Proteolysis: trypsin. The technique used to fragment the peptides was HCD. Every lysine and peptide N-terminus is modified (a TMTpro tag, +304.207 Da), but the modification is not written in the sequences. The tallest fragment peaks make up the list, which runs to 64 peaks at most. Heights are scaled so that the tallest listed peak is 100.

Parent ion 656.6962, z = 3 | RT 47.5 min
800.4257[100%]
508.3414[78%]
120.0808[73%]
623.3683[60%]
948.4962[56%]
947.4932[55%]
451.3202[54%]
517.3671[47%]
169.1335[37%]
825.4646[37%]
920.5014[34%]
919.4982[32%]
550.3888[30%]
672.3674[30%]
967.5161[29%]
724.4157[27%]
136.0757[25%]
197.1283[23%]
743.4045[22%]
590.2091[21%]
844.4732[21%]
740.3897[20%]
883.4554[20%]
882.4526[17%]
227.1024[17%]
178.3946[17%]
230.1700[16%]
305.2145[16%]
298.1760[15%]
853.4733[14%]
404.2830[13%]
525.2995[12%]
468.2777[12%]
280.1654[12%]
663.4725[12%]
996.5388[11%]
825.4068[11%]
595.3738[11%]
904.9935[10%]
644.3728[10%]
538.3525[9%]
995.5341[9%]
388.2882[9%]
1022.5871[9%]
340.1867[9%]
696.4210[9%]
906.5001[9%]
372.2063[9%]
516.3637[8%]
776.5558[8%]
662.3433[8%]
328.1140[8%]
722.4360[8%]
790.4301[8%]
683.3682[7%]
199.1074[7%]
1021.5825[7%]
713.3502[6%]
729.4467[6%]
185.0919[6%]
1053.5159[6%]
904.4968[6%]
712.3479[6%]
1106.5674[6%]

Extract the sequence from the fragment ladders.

Taking the precursor at m/z 656.6962 with its charge of 3+, we get a neutral mass of 1967.067 Da.

The y-ion series, read from the C-terminus, with a start of 19.018 (water plus a proton):
y1 451.3202: +432.3024 = K(+304.21)
y2 508.3414: +57.0212 = G
y3 623.3683: +115.0269 = D
y4 724.4157: +101.0474 = T
y5 825.4646: +101.0489 = T
y7 1021.5825: +196.1179 = tentatively P + V, order unknown
Delta (MH+ - last y): 946.49 = unidentified residues

Reading the b ions from the N-terminus, with a proton (1.007) as the start:
b1 468.2777: +467.2704 = Y with the terminal +304.21
b2 525.2995: +57.0218 = G
b3 672.3674: +147.0679 = F
b4 743.4045: +71.0371 = A
b5 800.4257: +57.0212 = G
b6 947.4932: +147.0675 = F

These singly charged ions give only part of the sequence: YGFAGF[gap 196.1179]TTDGK.

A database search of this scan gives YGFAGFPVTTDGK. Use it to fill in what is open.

Gap 196.1179 -> PV (196.121)
The peptide's calculated mass is 1967.065 Da.

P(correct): 99%
Fragment assignments: 800.4257 is b5, 508.3414 is y2, 120.0808 is F immonium, 623.3683 is y3, 948.4962 is b6 iso1, 947.4932 is b6, 451.3202 is y1, 169.1335 is internal PV-28, 825.4646 is y5, 920.5014 is a6 iso1, 919.4982 is a6, 672.3674 is b3, 724.4157 is y4, 136.0757 is Y immonium, 197.1283 is internal PV, 743.4045 is b4, 305.2145 is whole tag, 298.1760 is internal PVT, 525.2995 is b2, 468.2777 is b1, 280.1654 is internal PVT-18, 644.3728 is a3, 1021.5825 is y7